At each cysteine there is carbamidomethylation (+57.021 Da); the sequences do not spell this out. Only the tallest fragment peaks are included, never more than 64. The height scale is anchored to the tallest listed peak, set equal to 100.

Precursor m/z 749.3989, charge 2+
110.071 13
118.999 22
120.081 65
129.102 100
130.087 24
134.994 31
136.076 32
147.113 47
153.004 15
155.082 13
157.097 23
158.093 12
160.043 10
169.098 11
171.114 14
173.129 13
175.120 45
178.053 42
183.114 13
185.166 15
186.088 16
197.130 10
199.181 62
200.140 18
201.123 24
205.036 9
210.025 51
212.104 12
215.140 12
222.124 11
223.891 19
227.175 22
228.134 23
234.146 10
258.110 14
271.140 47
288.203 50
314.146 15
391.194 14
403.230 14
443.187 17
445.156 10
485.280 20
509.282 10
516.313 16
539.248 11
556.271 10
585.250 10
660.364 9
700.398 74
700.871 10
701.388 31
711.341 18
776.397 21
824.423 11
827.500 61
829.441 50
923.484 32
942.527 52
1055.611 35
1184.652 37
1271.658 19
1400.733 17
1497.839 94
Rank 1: NAQELLEPVLSER, firm
PTMs: none; Elemental formula: C64H108N18O23; Calculated mass: 1496.7835 Da; Error: -0.1 ppm; Precursor neutral mass: 1496.783 Da; Residues whose order the peaks leave open: N1-A2, P8-L10, S11-E12
Annotated peaks:
110.071 13 ?
118.999 22 ?
120.081 65 ?
129.102 100 ?
130.087 24 ?
134.994 31 ?
136.076 32 ?
147.113 47 ?
153.004 15 ?
155.082 13 ?
157.097 23 ?
158.093 12 a2
160.043 10 ?
169.098 11 ?
171.114 14 ?
173.129 13 ?
175.120 45 y1
178.053 42 ?
183.114 13 ?
185.166 15 ?
186.088 16 b2
197.130 10 ?
199.181 62 ?
200.140 18 ?
201.123 24 ?
205.036 9 ?
210.025 51 ?
212.104 12 ?
215.140 12 ?
222.124 11 ?
223.891 19 ?
227.175 22 ?
228.134 23 ?
234.146 10 ?
258.110 14 ?
271.140 47 ?
288.203 50 ?
314.146 15 b3
391.194 14 y3
403.230 14 ?
443.187 17 b4
445.156 10 ?
485.280 20 ?
509.282 10 ?
516.313 16 ?
539.248 11 b5-17
556.271 10 b5
585.250 10 ?
660.364 9 ?
700.398 74 y6
700.871 10 ?
701.388 31 ?
711.341 18 ?
776.397 21 ?
824.423 11 ?
827.500 61 ?
829.441 50 y7
923.484 32 ?
942.527 52 y8
1055.611 35 y9
1184.652 37 y10
1271.658 19 ?
1400.733 17 ?
1497.839 94 ?

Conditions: Species in the dataset: Chlamydomonas reinhardtii and Saccharomyces cerevisiae. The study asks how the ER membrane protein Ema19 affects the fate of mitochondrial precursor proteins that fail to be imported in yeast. Sample conditions: material: cell lysate; medium: full medium with 2% glucose; extract: GFP-Trap co-immunoprecipitation, on-bead tryptic digest. The protease used was trypsin. For these measurements the instrument was Q Exactive HF. These are deconvoluted peaks, so an ion of higher charge, the precursor included, can appear at its 1+ m/z.